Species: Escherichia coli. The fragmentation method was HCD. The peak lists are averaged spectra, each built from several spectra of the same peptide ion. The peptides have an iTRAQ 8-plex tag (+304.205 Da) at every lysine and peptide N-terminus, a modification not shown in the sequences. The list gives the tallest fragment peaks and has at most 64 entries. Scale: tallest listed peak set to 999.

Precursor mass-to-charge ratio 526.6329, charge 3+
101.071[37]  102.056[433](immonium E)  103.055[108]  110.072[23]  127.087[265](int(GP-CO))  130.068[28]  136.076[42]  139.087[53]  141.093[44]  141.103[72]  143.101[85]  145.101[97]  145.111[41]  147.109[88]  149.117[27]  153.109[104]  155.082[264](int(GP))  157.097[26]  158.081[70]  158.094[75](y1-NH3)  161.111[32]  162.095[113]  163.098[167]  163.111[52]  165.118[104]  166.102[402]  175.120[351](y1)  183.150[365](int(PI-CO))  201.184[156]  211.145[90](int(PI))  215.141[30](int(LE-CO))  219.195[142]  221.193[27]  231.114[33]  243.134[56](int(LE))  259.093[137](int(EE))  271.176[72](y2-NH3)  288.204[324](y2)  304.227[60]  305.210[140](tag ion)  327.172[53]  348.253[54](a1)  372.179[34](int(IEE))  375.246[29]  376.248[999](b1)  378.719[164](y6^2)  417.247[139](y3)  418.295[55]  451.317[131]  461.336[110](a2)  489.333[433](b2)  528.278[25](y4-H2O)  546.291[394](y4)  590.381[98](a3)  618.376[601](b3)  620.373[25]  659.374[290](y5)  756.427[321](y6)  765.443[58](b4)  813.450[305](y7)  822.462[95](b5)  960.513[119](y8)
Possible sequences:
#1 ALEFGPIEELR (confidence 0.99)
PTMs: only the fixed ones
Calculated mass: 1576.8768 Da
Intensity explained: 73%
Source protein: Probable anaerobic dimethyl sulfoxide reductase chain YnfG (ynfG, P0AAJ1)
Protein positions: 149-159
Species: Escherichia coli